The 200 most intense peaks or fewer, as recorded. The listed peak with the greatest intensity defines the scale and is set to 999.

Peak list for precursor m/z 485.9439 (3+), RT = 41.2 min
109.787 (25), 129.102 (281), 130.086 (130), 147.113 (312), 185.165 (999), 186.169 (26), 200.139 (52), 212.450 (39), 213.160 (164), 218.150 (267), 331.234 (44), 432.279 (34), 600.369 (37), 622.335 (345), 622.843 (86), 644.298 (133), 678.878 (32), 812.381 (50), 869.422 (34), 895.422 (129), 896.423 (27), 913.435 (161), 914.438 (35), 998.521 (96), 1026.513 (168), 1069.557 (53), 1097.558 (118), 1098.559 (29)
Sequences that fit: {"VIGVSRDEPATLAK": "99%"}
Formula: C63H110N18O21
Calculated mass: 1454.8093 Da
Precursor mass error: +0.4 ppm
Backbone bonds with an ion: 7 of 13
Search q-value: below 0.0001
Precursor neutral mass: 1454.810 Da
Residues the ladder does not order: G3-E8, P9-A10
Explained peaks: 147.11 = y1, 218.15 = y2, 331.23 = y3, 432.28 = y4, 600.37 = y6, 622.34 = y12++, 678.88 = y13++, 213.16 = b2, 129.10 = y1-H2O, 130.09 = y1-NH3, 200.14 = y2-H2O, 1069.56 = y10-H2O, 185.17 = a2, 186.17 = a2 isotope

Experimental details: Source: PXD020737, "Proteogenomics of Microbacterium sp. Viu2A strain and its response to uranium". Sampled organism(s): Microbacterium sp. Sample conditions: strain: Viu2A. Proteins were digested with trypsin. MS/MS acquired on Q Exactive HF.